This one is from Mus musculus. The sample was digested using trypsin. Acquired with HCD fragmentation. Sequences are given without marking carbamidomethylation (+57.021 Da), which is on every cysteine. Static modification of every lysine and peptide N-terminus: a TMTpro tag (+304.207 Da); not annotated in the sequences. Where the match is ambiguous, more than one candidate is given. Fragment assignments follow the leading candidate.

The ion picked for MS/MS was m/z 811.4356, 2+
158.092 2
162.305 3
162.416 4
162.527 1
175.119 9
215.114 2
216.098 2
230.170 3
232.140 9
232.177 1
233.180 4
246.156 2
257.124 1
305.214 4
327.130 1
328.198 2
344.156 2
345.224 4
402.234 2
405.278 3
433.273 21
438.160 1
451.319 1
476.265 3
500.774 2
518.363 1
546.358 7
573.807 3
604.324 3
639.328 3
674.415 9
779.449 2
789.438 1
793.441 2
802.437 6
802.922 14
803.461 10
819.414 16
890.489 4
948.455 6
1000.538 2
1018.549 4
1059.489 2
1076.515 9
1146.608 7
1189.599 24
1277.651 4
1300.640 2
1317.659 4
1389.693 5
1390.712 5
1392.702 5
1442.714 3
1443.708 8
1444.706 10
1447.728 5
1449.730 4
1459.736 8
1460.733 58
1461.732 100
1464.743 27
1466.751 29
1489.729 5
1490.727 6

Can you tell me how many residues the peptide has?
Peptide length = 11 residues.

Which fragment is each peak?
175.119: y_1; 232.140: y_2; 345.224: y_3; 476.265: y_4; 604.324: y_5; 819.414: y_7; 948.455: y_8; 1076.515: y_9; 1189.599: y_10; 433.273: b_1; 546.358: b_2; 674.415: b_3; 803.461: b_4; 890.489: b_5; 1018.549: b_6; 1146.608: b_7; 1277.651: b_8; 158.092: y_1-17; 215.114: y_2-17; 328.198: y_3-17; 1059.489: y_9-17; 1000.538: b_6-18; 405.278: a_1; 518.363: a_2; 802.437: prec-18^2+; 802.922: prec-17^2+; 344.156: internal SQQ; 305.214: cleaved tag

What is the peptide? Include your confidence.
QLQESQQMLGR
ID confidence: 99%

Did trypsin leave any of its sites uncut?
No missed sites.